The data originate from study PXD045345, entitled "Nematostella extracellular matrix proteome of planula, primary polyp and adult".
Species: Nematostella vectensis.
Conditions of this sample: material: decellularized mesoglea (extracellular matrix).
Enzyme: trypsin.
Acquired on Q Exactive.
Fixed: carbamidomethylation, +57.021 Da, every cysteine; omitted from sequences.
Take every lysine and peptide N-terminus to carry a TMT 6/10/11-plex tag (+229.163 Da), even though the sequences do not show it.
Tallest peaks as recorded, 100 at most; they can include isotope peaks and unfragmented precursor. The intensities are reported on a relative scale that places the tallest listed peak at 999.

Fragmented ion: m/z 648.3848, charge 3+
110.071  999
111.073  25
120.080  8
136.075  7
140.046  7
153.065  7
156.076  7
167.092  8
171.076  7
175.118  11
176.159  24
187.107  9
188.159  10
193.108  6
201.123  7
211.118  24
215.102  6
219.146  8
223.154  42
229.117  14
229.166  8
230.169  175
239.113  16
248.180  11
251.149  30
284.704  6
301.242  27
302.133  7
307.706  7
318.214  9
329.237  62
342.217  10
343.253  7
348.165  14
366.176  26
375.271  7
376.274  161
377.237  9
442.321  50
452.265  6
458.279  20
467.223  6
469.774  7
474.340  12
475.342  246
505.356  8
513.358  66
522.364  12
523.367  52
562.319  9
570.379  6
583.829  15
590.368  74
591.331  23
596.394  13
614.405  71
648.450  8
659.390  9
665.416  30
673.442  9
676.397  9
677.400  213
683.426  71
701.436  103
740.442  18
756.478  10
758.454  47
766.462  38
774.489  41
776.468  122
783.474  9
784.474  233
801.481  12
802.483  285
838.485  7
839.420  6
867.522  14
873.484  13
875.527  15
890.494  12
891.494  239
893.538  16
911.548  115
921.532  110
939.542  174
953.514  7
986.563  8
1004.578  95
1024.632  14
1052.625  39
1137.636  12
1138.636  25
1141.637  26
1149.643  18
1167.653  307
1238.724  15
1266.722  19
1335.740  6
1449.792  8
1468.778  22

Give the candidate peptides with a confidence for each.
VIATSTHIDVSDVK
Match probability: 0.90

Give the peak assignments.
y1 376.274
y2 475.342
y3 590.368
y4 677.400
y5 776.468
y6 891.494
y7 1004.578
y8 1141.637
b1 329.237
b2 442.321
b3 513.358
b4 614.405
b5 701.436
b6 802.483
b7 939.542
b8 1052.625
b9 1167.653
b10 1266.722
b12 1468.778
y4-18 659.390
y5-18 758.454
y6-18 873.484
y7-18 986.563
y8-18^2 562.319
b4-18 596.394
b5-18 683.426
b6-18 784.474
b7-18 921.532
b9-18 1149.643
b11-18 1335.740
a1 301.242
a5 673.442
a6 774.489
a7 911.548
a8 1024.632
a10 1238.724
int. VS 187.107
int. ID-28 201.123
int. TH-28 211.118
int. DV 215.102
int. HI-28 223.154
int. ID 229.117
int. TH 239.113
int. HI 251.149
int. DVS 302.133
int. HID 366.176
int. THID 467.223
Imm-H 110.071
whole tag 230.169
Imm-H+i 111.073

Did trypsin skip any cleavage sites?
The peptide contains none.

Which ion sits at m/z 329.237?
Ion: b1. m/z: 329.237. Corresponds to the first residue (V), charge 1+.

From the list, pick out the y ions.
y1, y2, y3, y4, y5, y6, y7 and y8.

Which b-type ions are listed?
b1, b2, b3, b4, b5, b6, b7, b8, b9, b10 and b12.